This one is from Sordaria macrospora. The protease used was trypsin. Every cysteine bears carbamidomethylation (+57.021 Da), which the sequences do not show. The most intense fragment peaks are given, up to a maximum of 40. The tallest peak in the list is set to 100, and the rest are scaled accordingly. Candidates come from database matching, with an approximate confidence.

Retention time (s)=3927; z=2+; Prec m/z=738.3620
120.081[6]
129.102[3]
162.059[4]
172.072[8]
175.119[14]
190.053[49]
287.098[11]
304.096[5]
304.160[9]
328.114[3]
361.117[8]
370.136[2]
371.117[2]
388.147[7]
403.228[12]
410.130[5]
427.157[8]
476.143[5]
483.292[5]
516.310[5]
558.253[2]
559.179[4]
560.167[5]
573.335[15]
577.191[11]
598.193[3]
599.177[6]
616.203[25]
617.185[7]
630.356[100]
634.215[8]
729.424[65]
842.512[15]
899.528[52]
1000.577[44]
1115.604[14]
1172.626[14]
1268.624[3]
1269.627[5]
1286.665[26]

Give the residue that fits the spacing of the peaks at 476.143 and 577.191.
Measured gap 101.048 versus residue mass 101.048: a match to threonine (T).

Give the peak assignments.
y1 = 175.119 | y2 = 304.160 | y3 = 403.228 | y4 = 516.310 | y5 = 573.335 | y6 = 630.356 | y7 = 729.424 | y8 = 842.512 | y9 = 899.528 | y10 = 1000.577 | y11 = 1115.604 | y12 = 1172.626 | y13 = 1286.665 | b1 = 190.053 | b2 = 304.096 | b3 = 361.117 | b4 = 476.143 | b5 = 577.191 | b6 = 634.215 | b5-18 = 559.179 | b5-17 = 560.167 | b6-18 = 616.203 | b6-17 = 617.185 | a1 = 162.059 | NG internal = 172.072 | NGD internal = 287.098 | NGDT internal = 388.147

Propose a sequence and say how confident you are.
(+42.01)-M(+15.99)NGDTGLVGGLVER
Conf.: confident, 99%

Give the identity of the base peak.
The peak at m/z 630.356 is y6: the last 6 residues (GGLVER), charge 1+.

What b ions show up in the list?
b1, b2, b3, b4, b5 and b6.